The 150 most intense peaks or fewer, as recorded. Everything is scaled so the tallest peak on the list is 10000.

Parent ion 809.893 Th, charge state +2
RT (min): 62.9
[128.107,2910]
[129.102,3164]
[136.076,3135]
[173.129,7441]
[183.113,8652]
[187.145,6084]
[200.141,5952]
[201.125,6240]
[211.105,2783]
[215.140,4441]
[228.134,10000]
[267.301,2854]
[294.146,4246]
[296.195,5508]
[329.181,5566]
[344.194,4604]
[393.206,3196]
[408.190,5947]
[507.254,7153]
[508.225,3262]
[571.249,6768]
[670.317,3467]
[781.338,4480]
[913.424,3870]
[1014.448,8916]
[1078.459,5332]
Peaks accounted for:
294.146,y2 +M(ox)K
408.190,y3 +N
571.249,y4 +Y
1078.459,y8
201.125,b2 +VT
129.102,y1-H2O
344.194,y3-CH4SO
507.254,y4-CH4SO
670.317,y5-CH4SO
1014.448,y8-CH4SO
183.113,b2-H2O
296.195,b3-H2O
173.129,a2
329.181,int. TLN
136.076,imm. Y
Best candidate: VTLNLTDQYYNM(ox)K [very likely]
Theoretical neutral mass: 1617.7709 Da | Share of listed intensity explained: 63% | Cleavages seen: 5 of 12 | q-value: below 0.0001 | Source protein: Peptidase T (pepT, Q04KS5) | Location: 313-325 | Species: Streptococcus pneumoniae | Neutral mass: 1617.771 Da

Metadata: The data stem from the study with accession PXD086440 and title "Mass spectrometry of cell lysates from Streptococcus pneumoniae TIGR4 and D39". Species in the dataset: Streptococcus pneumoniae TIGR4 and Streptococcus pneumoniae D39. Experimental condition: strain: TIGR4; genotype: wild type; material: cell lysate; extract: size-exclusion fractions 4-5, >10 kDa, SDS-PAGE band. Proteolytic enzyme: trypsin. Recorded on Q Exactive HF.